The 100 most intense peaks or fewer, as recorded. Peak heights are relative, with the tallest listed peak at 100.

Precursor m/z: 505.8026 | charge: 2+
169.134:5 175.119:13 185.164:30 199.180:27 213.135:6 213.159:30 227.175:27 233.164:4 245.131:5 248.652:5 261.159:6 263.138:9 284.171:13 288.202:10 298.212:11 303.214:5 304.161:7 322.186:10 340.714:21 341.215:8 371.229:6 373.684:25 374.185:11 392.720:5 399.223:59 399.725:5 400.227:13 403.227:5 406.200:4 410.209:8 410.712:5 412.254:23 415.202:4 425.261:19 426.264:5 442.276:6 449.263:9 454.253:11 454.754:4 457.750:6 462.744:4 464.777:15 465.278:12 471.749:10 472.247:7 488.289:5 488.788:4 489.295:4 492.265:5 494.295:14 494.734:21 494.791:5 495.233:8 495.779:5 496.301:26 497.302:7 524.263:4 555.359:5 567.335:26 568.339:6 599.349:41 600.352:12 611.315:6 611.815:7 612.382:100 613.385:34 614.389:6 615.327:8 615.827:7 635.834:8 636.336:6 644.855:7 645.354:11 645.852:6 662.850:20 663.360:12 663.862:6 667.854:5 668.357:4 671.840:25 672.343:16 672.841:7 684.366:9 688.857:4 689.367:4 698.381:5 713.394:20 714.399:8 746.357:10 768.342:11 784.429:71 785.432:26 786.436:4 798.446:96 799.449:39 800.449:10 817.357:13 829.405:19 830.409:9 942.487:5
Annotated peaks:
175.12  y1 +R
304.16  y2 +E
403.23  y3 +V
599.35  y5 +PV
713.39  y6 +N
784.43  y7 +A
392.72  y7 2+
449.26  y8 2+ +L
227.18  b2 +LL
298.21  b3 +A
412.25  b4 +N
199.18  a2
600.35  y5 13C
714.40  y6 13C
785.43  y7 13C
786.44  y7 13C2
Best match: LLANPVVER [confident, 99%]
Chemical formula: C45H79N13O13; Calculated mass: 1009.5920 Da

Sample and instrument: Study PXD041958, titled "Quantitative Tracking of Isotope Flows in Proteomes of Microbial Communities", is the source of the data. Sample conditions: organism: acid mine drainage microbial community; material: biofilm; time: time point 0; setting: laboratory bioreactor, 40 °C, aerobic. Proteins were cut into peptides with trypsin. Spectra were recorded on LTQ Orbitrap Velos using CID fragmentation.